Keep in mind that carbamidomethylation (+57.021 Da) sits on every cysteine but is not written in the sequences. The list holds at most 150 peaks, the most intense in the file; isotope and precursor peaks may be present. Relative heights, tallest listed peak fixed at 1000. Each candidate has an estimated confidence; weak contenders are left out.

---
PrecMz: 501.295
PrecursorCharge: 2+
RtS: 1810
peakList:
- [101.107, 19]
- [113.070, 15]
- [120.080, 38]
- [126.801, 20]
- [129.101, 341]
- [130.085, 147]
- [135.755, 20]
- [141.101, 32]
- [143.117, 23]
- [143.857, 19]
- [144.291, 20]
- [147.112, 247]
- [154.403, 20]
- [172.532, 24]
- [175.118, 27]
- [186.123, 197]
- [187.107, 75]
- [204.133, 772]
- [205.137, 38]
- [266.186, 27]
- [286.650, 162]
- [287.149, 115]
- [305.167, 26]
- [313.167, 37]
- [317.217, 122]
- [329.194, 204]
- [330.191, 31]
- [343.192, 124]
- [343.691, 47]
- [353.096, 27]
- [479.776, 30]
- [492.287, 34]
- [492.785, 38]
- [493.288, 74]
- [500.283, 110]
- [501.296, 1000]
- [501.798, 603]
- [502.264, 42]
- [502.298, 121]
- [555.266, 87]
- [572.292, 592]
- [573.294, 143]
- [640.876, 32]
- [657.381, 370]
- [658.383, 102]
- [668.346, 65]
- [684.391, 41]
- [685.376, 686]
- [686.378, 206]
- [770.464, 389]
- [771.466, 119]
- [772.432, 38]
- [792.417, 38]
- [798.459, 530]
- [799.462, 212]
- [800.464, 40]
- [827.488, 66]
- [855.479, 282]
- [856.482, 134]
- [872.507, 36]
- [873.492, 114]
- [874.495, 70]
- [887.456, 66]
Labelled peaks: 147.112: y_1, 204.133: y_2, 317.217: y_3, 330.191: b_2, 572.292: b_4, 286.650: b_4++, 685.376: b_5, 343.192: b_5++, 798.459: b_6, 855.479: b_7, 129.101: y_1-H2O, 130.085: y_1-NH3, 186.123: y_2-H2O, 187.107: y_2-NH3, 313.167: b_2-NH3, 555.266: b_4-NH3, 668.346: b_5-NH3, 657.381: a_5, 770.464: a_6, 827.488: a_7, 492.287: p-H2O++, 492.785: p-NH3++, 501.296: p++, 101.107: Imm-K, 120.080: Imm-F, 205.137: y_2 isotope, 287.149: b_4++ isotope, 343.691: b_5++ isotope, 501.798: p++ isotope, 502.298: p++ 2nd isotope, 573.294: b_4 isotope, 658.383: a_5 isotope, 686.378: b_5 isotope, 771.466: a_6 isotope, 799.462: b_6 isotope, 800.464: b_6 2nd isotope, 856.482: b_7 isotope
Match: (+26.02)-FRQNLLGK, probability 0.90
Theoretical neutral mass: 1000.5818 Da
Explained intensity: 87%
Cleavages seen: 5 of 7
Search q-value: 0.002
Protein: DNA-directed RNA polymerase subunit beta' (rpoC, A5FIJ4)
Precursor neutral mass: 1000.575 Da
Order not shown by the fragments: F1-R2, Q3-N4

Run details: The biological material was derived from Flavobacterium johnsoniae UW101. Recorded for this sample: strain: UW101; material: soluble fraction; extract: SDS-PAGE gel bands, trypsin digest. Digestion was done with trypsin. For these measurements the instrument was Orbitrap Fusion Lumos.